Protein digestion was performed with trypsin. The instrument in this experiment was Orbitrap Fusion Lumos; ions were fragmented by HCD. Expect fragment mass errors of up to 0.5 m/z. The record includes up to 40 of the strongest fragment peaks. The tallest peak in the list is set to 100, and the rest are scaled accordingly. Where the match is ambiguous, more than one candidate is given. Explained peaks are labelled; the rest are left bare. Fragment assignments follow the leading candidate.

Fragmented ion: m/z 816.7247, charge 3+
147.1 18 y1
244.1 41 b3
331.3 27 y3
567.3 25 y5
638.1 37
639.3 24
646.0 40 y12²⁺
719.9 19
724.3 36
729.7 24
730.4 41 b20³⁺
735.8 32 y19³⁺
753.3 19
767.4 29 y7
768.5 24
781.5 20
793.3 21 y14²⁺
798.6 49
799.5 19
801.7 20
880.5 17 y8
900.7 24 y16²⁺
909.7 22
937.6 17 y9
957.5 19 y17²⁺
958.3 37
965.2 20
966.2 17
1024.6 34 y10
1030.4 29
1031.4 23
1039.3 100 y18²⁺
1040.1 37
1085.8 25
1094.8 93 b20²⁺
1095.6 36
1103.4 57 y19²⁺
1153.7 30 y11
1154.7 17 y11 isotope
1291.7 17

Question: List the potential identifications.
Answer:
* SGVQM(+31.99)NTNFFHESGLEAHVALK - fairly high